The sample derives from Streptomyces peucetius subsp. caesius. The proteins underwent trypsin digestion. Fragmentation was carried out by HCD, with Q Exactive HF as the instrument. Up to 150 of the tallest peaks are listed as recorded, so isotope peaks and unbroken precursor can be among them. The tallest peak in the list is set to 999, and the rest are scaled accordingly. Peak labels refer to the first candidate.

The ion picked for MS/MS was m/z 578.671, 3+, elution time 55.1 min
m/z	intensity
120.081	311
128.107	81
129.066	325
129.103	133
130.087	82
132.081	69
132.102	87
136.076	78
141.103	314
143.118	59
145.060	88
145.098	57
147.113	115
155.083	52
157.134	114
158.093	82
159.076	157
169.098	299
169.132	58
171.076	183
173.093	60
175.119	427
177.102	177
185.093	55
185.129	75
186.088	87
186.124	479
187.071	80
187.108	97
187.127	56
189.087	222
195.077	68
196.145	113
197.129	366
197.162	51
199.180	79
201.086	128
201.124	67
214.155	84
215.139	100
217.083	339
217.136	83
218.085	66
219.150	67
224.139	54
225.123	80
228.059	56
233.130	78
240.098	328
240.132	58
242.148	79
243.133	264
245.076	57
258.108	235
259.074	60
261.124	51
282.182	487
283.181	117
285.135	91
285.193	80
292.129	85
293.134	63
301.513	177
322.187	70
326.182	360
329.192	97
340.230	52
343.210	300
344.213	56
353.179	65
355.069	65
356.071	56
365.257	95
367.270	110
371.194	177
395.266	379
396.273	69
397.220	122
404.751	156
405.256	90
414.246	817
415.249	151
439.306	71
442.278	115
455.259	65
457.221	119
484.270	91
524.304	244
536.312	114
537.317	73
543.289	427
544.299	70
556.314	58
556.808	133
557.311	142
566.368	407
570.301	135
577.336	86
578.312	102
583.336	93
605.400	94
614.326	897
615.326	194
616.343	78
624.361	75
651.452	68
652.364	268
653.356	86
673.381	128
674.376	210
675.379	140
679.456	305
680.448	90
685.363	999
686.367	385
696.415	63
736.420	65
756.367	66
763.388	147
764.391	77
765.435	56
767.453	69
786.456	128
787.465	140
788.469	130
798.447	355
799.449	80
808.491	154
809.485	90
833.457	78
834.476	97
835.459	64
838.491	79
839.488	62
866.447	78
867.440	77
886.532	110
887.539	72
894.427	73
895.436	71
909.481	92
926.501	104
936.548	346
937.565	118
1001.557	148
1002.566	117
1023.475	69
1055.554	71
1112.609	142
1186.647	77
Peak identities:
175.12 → y1
343.21 → y3
414.25 → y4
543.29 → y5
614.33 → y6
685.36 → y7
798.45 → y8
926.50 → y9
1055.55 → y10
186.12 → b1
285.19 → b2
566.37 → b5
679.46 → b6
340.23 → b6^2
808.49 → b7
404.75 → b7^2
936.55 → b8
158.09 → y1-17
326.18 → y3-17
397.22 → y4-17
909.48 → y9-17
652.36 → b12-17^2
651.45 → a6
240.13 → internal APA
282.18 → internal PAL
371.19 → internal IEQ
395.27 → internal PALI
187.13 → b1 isotope
344.21 → y3 isotope
396.27 → internal PALI isotope
405.26 → b7^2 isotope
415.25 → y4 isotope
615.33 → y6 isotope
686.37 → y7 isotope
799.45 → y8 isotope
Peptide: (cam)-KVPALIEQLAAEAPAR (uncertain, 45%); K(cam)VPALIEQLAAEAPAR (uncertain, 45%)
Same sequence; the site is what is uncertain.
Neutral mass: 1732.991 Da